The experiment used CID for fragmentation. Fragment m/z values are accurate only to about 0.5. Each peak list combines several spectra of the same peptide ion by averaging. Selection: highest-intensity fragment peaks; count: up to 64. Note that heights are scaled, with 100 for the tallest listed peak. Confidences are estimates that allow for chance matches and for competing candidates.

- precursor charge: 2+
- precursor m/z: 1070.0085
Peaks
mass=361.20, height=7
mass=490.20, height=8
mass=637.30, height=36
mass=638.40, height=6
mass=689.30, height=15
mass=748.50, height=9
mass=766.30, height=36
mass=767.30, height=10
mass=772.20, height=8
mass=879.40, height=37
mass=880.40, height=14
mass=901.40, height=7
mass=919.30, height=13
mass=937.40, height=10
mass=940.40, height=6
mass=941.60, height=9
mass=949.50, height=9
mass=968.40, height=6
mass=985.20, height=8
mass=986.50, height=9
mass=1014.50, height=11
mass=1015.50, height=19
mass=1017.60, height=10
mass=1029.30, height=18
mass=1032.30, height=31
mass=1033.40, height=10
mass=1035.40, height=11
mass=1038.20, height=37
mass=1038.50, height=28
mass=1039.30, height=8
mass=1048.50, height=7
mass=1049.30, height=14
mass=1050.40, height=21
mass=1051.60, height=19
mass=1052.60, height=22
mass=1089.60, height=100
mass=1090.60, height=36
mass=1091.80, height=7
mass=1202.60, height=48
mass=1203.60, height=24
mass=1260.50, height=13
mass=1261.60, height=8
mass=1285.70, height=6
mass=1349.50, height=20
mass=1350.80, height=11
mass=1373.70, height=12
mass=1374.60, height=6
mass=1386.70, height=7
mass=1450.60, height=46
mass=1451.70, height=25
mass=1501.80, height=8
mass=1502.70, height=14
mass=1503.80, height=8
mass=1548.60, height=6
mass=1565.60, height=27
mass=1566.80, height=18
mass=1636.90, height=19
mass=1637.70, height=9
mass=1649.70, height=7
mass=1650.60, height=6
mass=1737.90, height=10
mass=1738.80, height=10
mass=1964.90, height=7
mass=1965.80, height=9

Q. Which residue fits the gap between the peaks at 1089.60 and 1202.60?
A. The spacing of 113.00 matches leucine or isoleucine (L/I), whose residue mass is 113.08.

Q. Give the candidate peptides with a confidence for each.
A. {"IGAC(+57.02)TADTM(+15.99)LPILEFEADR": "secure"}

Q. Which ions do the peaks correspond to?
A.
- y3, 361.20
- y4, 490.20
- y5, 637.30
- y5 isotope, 638.40
- b7, 689.30
- y6, 766.30
- y6 isotope, 767.30
- b8-H2O, 772.20
- y7, 879.40
- y7 isotope, 880.40
- b9-H2O, 919.30
- b9, 937.40
- y16-H2O++, 940.40
- y16++, 949.50
- y17++, 985.20
- b10, 1050.40
- y9, 1089.60
- y9 isotope, 1090.60
- y10, 1202.60
- y10 isotope, 1203.60
- b12, 1260.50
- b12 isotope, 1261.60
- y11, 1349.50
- b13, 1373.70
- b13 isotope, 1374.60
- y12, 1450.60
- y12 isotope, 1451.70
- b14, 1502.70
- b14 isotope, 1503.80
- y13-NH3, 1548.60
- y13, 1565.60
- y14, 1636.90
- b15, 1649.70
- b15 isotope, 1650.60
- y15, 1737.90
- y15 isotope, 1738.80
- b18, 1964.90
- b18 isotope, 1965.80